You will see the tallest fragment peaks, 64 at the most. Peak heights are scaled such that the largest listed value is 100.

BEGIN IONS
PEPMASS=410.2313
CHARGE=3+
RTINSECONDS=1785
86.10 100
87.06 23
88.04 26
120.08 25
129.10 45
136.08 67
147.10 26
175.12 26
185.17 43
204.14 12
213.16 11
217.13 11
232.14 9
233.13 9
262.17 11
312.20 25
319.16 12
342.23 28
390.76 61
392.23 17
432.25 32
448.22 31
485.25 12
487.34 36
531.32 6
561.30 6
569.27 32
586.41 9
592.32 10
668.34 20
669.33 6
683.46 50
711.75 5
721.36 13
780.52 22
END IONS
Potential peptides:
- NGNYPPVAIKR | very high
PTMs: none | Chemical formula: C55H89N17O15 | Calculated monoisotopic mass: 1227.6724 Da | Error: -0.3 ppm | Intensity explained: 48% | Bond coverage: 5 of 10 | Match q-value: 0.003 | Protein: cAMP-dependent protein kinase catalytic subunit (PF3D7_0934800, Q7K6A0) | Neutral mass: 1227.672 Da | Stretches of unproven order: N1-Y4, A8-K10
Explained peaks:
  175.12 y1
  487.34 y4
  586.41 y5
  683.46 y6
  342.23 y6^2
  780.52 y7
  390.76 y7^2
  87.06 a1
  86.10 immonium L/I
  136.08 immonium Y

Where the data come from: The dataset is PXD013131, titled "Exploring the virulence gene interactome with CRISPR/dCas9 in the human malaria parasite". The sample was sourced from Plasmodium falciparum 3D7. The sample: strain: 3D7. Digested with trypsin. MS instrument: Q Exactive HF-X | fragmentation: HCD.